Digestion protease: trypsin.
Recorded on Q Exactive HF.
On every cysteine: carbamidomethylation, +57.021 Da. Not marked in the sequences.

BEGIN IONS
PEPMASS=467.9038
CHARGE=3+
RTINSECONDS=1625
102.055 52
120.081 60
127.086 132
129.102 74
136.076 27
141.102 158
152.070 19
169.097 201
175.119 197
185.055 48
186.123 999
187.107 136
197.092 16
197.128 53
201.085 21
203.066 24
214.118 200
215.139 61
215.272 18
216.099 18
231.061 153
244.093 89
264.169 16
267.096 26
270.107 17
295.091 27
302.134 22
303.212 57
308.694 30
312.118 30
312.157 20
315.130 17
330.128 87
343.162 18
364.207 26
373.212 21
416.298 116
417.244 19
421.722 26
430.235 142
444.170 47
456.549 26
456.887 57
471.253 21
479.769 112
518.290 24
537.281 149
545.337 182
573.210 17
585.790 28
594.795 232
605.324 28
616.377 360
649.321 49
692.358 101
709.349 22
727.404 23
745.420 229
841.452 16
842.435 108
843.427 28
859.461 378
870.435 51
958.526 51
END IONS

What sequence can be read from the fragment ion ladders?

At charge 3+, a precursor m/z of 467.9038 gives a neutral mass of 1400.690 Da.

y ladder (C-terminus first), start = water + proton (19.018):
y1 175.119: +156.101 = R
y2 303.212: +128.093 = K
y3 416.298: +113.086 = L/I
y4 545.337: +129.039 = E
y5 616.377: +71.040 = A
y6 745.420: +129.043 = E
y7 859.461: +114.041 = N
y8 958.526: +99.065 = V
MH+ - last y ion: 443.17 = an unread stretch

b-ion series, N-terminus onward, starting at 1.007 (a proton):
b2 214.118: +213.111 = possibly G + R, or N + V (order not shown)
b4 444.170: +230.052 = tentatively D + D

Result: [213.111 Da][230.052 Da]VNEAELKR, incomplete where a mass is shown. Read L as L or I.

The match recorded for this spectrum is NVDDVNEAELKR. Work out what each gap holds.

213.111: NV, 213.111 by calculation
230.052: DD, 230.054 by calculation
Whole peptide: calculated 1400.690 Da, measured 1400.690.

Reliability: confident, 99%
Interpreted peaks: 102.055 (imm E), 175.119 (y1), 186.123 (a2), 197.092 (b2-NH3), 201.085 (internal-EA), 203.066 (internal-DD-CO), 214.118 (b2), 216.099 (internal-NE-CO), 231.061 (internal-DD), 244.093 (internal-NE), 264.169 (y4-H2O^2+), 303.212 (y2), 308.694 (y5^2+), 312.118 (b3-NH3), 315.130 (internal-NEA), 330.128 (internal-VDD), 343.162 (internal-VNE), 364.207 (y6-H2O^2+), 373.212 (y6^2+), 416.298 (y3), 421.722 (y7-NH3^2+), 430.235 (y7^2+), 444.170 (b4), 471.253 (y8-NH3^2+), 479.769 (y8^2+), 537.281 (y9^2+), 545.337 (y4), 585.790 (y10-H2O^2+), 594.795 (y10^2+), 616.377 (y5), 727.404 (y6-H2O), 745.420 (y6), 841.452 (y7-H2O), 842.435 (y7-NH3), 859.461 (y7), 958.526 (y8)